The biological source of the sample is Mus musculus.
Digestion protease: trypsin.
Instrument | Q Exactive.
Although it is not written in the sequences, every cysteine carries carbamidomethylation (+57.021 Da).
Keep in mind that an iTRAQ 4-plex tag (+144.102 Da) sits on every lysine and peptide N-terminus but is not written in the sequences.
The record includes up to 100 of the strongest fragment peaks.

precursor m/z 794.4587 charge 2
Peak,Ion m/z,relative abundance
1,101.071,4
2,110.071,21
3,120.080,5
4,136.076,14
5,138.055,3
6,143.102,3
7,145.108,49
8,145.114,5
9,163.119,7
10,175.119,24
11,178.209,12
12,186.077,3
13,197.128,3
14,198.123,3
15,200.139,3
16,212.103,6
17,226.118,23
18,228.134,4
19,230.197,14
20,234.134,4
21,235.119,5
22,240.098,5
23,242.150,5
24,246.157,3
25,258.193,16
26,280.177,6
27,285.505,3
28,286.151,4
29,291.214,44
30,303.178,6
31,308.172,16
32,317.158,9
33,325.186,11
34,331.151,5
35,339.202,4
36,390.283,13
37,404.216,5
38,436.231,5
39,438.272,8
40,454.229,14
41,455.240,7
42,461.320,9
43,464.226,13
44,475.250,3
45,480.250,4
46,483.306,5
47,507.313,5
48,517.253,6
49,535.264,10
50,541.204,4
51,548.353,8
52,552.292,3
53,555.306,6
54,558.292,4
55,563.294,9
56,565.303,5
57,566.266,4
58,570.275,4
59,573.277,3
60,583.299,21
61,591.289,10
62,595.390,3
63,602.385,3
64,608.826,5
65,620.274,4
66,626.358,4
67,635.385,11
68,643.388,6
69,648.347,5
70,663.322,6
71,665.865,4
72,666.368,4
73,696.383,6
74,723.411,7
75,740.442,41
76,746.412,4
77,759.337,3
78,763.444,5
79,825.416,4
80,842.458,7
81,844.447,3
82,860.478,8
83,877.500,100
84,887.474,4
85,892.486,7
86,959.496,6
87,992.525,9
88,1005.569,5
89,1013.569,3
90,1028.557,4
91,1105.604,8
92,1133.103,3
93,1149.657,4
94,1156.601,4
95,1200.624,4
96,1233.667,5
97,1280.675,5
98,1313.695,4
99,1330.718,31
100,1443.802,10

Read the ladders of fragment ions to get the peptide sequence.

At charge 2+, a precursor m/z of 794.4587 gives a neutral mass of 1586.903 Da.

Reading from the C-terminal end, the y series starts at water plus a proton (19.018):
y1 175.119: +156.101 = R
y2 303.178: +128.059 = Q
y? 643.388: +340.210 = residues not identified by this step
y? 740.442: +97.054 = P
y? 877.500: +137.058 = H
y? 992.525: +115.025 = D
y? 1105.604: +113.079 = L/I
y? 1233.667: +128.063 = Q
y? 1330.718: +97.051 = P
Difference between MH+ and the last y ion: 257.19 = L/I with the terminal +144.10

b ions read from the N-terminal end; the starting point is a proton (1.007):
b1 258.193: +257.186 = L/I with the terminal +144.10
b3 483.306: +225.113 = tentatively P + Q, order unknown

What the steps support is LPQLDHP<340.210>QR; they leave the rest open. Read L as L or I.

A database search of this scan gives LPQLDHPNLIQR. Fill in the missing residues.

340.210: NLI, 340.211 by calculation
Calculated mass 1586.901 Da; observed 1586.903 Da.

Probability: 99%
Identified fragments: imm(Q) (101.071); imm(H) (110.071); cleaved tag (145.108); y1 (175.119); a1 (230.197); b1 (258.193); y2-NH3 (286.151); y2 (303.178); internal PNL (325.186); internal PQL (339.202); internal PNLI (438.272); internal PQLD (454.229); b3 (483.306); internal PQLDH (591.289); y10-NH3^2 (608.826); y5-NH3 (626.358); y5 (643.388); y11^2 (665.865); y11^2 13C (666.368); y6-NH3 (723.411); y6 (740.442); y7-NH3 (860.478); y7 (877.500); y8 (992.525); y9 (1105.604); y10 (1233.667); y11-NH3 (1313.695); y11 (1330.718)